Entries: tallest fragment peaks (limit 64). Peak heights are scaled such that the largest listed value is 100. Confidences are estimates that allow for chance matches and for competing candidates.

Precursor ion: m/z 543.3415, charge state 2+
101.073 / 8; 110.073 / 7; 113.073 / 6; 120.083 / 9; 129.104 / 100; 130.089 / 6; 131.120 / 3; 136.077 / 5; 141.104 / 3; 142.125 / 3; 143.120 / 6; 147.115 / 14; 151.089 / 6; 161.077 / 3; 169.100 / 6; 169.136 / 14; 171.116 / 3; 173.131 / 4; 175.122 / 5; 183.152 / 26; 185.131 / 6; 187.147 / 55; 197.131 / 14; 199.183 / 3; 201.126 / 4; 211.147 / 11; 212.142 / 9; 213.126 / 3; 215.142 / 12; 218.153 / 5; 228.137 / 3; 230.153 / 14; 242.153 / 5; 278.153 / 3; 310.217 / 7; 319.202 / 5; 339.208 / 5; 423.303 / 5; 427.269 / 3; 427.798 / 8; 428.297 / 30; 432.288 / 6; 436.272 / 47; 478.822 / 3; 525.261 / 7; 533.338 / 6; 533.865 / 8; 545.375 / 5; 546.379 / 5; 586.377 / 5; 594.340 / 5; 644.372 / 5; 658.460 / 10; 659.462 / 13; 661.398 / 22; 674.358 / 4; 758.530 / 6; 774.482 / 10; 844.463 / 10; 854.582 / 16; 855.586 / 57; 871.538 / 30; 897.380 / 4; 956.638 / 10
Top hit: TIPIQTATIK
Confidence: very high
PTMs: none
Elemental formula: C49H88N12O15
Calculated monoisotopic mass: 1084.6492 Da
Mass error: +17.7 ppm
Bond coverage: 6 of 9
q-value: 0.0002
Observed mass: 1084.668 Da
Peak identities: 101.073 = imm Q, 129.104 = y1-18, 130.089 = y1-17, 147.115 = y1, 187.147 = a2, 197.131 = b2-18, 215.142 = b2, 339.208 = internal-PIQ, 427.269 = y8-18^2+, 432.288 = y4, 436.272 = y8^2+, 533.338 = y5, 644.372 = y6-17, 661.398 = y6, 774.482 = y7, 871.538 = y8

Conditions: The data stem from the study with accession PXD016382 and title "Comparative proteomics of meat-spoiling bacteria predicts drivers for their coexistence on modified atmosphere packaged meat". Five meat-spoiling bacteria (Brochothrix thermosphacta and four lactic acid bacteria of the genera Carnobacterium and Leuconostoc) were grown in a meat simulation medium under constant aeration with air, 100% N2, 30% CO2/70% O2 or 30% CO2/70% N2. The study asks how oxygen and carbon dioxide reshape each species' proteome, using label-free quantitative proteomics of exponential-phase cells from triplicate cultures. Sample details: material: bacterial cells; medium: meat simulation medium; time: exponential growth phase. The proteins had been digested by trypsin. Acquired on Q Exactive HF-X with HCD.